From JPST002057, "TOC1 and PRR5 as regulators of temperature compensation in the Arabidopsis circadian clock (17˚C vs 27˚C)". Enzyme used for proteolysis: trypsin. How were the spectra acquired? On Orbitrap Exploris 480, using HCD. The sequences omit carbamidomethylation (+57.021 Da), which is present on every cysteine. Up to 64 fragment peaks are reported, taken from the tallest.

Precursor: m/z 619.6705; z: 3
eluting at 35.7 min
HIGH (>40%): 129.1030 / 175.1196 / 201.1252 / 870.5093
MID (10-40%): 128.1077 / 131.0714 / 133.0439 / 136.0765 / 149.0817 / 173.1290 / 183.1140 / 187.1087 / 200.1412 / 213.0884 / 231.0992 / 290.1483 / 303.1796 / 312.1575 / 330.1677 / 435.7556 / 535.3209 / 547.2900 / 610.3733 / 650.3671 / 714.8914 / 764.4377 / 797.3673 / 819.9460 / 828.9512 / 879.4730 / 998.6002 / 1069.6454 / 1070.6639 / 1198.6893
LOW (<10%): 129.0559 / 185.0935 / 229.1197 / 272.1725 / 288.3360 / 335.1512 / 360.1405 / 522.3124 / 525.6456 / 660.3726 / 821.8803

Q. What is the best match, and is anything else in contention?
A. VTEVETEAKPLLKEDR
Estimated probability: 0.99

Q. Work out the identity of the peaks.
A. a2 = 173.1290, y1 = 175.1196, b2-H2O = 183.1140, int AK = 200.1412, b2 = 201.1252, int TE-H2O = 213.0884, int EV = 229.1197, int TE = 231.0992, y2 = 290.1483, b3-H2O = 312.1575, b3 = 330.1677, int ETE = 360.1405, y7 2+ = 435.7556, y9 2+ = 535.3209, y4 = 547.2900, y11 2+ = 650.3671, y5 = 660.3726, y12 2+ = 714.8914, y13 2+ = 764.4377, y14-H2O 2+ = 819.9460, y14 2+ = 828.9512, y7 = 870.5093, y15 2+ = 879.4730, y8 = 998.6002, y9 = 1069.6454, y10 = 1198.6893

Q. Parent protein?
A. Protein TIME FOR COFFEE (TIC, Q94KE2), residues 520 to 535 (shared; other genes: 4).

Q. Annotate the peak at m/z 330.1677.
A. m/z 330.1677 = b3; the first 3 residues (VTE), charge 1+.